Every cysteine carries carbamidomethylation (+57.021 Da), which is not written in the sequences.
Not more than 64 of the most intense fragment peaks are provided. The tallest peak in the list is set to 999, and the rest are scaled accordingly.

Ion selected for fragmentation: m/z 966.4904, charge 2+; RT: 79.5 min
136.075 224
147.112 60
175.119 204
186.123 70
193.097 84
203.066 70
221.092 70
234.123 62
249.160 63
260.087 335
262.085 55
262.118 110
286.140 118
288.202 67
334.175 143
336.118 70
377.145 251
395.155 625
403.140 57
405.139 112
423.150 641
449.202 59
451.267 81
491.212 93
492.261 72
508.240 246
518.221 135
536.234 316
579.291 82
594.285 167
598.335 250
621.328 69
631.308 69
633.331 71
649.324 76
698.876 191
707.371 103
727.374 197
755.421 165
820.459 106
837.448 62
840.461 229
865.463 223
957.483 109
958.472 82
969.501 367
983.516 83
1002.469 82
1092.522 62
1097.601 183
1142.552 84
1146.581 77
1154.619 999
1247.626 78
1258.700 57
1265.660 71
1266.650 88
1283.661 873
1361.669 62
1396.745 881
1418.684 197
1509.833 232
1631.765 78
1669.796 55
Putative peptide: SDGYILEGKELEFYLR
Probability: 99%
Bonds covered: 14 of 15; Organism: Nasonia vitripennis; Order not fixed by the main ion series: S1-D2
Interpreted peaks: y9 at 1154.619, y11 at 1396.745, y10 at 1283.661, b4 at 423.150, a4 at 395.155, y7 at 969.501, b3 at 260.087, b5 at 536.234, y4 at 598.335, a5 at 508.240, y12 at 1509.833, y6 at 840.461, immonium Y at 136.075, y14++ at 865.463, y1 at 175.119, y5 at 727.374, y11++ at 698.876, y8 at 1097.601, y12++ at 755.421, int(GYI) at 334.175, b5-H2O at 518.221, b4-H2O at 405.139, prec-H2O++ at 957.483, int(GY-CO) at 193.097, y3 at 451.267, b6 at 649.324, y10-H2O at 1265.660, y10-H2O++ at 633.331, int(DGY) at 336.118, int(GY) at 221.092, b2 at 203.066, int(GK) at 186.123, b6-H2O at 631.308, y2 at 288.202, b10 at 1092.522, int(DGYI) at 449.202

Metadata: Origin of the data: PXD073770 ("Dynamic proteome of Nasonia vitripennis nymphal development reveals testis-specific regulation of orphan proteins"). Sample origin: Nasonia vitripennis. Digestion was done with trypsin. Tandem mass spectra were obtained on Q Exactive HF.